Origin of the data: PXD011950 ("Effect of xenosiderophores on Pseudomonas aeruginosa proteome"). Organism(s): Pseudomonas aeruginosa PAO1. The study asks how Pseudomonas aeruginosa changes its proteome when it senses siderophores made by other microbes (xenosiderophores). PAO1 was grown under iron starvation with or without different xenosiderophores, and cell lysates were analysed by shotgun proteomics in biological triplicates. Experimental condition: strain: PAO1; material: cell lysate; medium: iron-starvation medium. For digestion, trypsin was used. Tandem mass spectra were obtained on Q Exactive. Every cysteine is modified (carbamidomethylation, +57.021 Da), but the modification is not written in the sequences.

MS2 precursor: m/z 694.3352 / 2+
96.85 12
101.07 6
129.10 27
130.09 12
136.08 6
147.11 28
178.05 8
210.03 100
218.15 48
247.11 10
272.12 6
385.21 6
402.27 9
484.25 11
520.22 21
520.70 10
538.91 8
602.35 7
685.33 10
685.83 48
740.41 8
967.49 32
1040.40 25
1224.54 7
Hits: {"QYNDQHAEAIAK": "highly likely, 90%"}
PTMs: none
Molecular formula: C59H90N18O21
Precursor error: +2.2 ppm
Matched intensity: 58%
Backbone bonds with an ion: 4 of 11
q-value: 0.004
From protein: Beta-ketodecanoyl-[acyl-carrier-protein] synthase (PA3286, Q9HYV7)
Neutral mass: 1386.656 Da
Order taken from the database: Q1-H6, A7-E8, A9-I10
Marked peaks:
mz,ion
685.83,prec-NH3^2
218.15,y2
147.11,y1
129.10,y1-H2O
1040.40,b9-NH3
520.22,b9-H2O^2
130.09,y1-NH3
685.33,prec-H2O^2
520.70,b9-NH3^2
402.27,y4
1224.54,b11-NH3
602.35,y6
385.21,internal AEAI
101.07,a1
136.08,immonium Y